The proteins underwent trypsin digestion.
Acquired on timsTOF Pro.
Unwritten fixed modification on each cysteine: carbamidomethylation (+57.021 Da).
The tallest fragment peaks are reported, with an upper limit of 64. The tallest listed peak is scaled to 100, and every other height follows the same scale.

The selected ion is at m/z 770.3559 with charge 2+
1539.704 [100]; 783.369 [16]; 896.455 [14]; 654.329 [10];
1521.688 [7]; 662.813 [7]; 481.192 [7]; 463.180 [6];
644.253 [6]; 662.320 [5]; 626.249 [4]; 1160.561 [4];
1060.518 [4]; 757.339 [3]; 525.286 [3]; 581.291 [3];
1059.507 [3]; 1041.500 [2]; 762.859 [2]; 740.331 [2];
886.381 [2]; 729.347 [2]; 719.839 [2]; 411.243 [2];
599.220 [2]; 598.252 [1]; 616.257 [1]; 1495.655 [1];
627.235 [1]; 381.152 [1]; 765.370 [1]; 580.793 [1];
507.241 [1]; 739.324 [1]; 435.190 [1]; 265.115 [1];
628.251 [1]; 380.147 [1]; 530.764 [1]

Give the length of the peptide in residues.
Length: 12 residues.

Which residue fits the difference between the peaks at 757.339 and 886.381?
Observed difference: 129.042. Matching residue: glutamate (E). Residue mass: 129.043.

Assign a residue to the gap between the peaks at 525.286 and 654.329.
They sit 129.043 apart, and that matches glutamate (E) (residue mass 129.043).

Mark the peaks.
y3 at 411.243 | y4 at 525.286 | y5 at 654.329 | y6 at 783.369 | y7 at 896.455 | y8 at 1059.507 | y9 at 1160.561 | y9++ at 580.793 | y10++ at 662.320 | y11++ at 719.839 | b3 at 380.147 | b4 at 481.192 | b5 at 644.253 | b6 at 757.339 | b7 at 886.381 | y6-H2O at 765.370 | y8-H2O at 1041.500 | b4-H2O at 463.180 | b5-H2O at 626.249 | b6-H2O at 739.324 | a5 at 616.257 | a6 at 729.347 | precursor at 1539.704 | internal ENH at 381.152 | internal TYIE at 507.241

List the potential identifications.
TDYTYIEENHVR (near certain, 99%)

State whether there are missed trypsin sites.
No missed sites.

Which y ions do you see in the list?
y3, y4, y5, y6, y7, y8, y9, y10 and y11.